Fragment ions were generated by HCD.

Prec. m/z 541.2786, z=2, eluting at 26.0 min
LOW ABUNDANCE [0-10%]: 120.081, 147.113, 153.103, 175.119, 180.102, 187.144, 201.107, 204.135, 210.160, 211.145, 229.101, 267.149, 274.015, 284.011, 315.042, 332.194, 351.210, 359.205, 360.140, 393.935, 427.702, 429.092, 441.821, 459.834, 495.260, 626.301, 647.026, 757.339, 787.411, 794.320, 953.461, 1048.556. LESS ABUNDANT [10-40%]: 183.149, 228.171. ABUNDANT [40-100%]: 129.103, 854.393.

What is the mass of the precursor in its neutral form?
1080.543 Da, where the mass equals 2 times (m/z − 1.00728).

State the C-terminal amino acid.
Lysine [K].

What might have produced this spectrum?
  KVPMMYGAGK (good, 90%)

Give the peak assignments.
{"y1-H2O": 129.103, "y1": 147.113, "int PM-CO": 201.107, "y2": 204.135, "b2-H2O": 210.160, "b2-NH3": 211.145, "b2": 228.171, "int PM": 229.101, "y4": 332.194, "int PMM": 360.140, "y8 2+": 427.702, "y5": 495.260, "y6": 626.301, "y7": 757.339, "y8": 854.393, "y9": 953.461}

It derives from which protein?
Protein Z-dependent protease inhibitor (SERPINA10, Q9UK55), residues 265 to 274.

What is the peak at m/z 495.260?
Identity of m/z 495.260: y5 - the last 5 residues (YGAGK), charge 1+.

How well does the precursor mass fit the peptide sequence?
Taking 541.2803 as the calculated m/z, the error equals -3.1 ppm.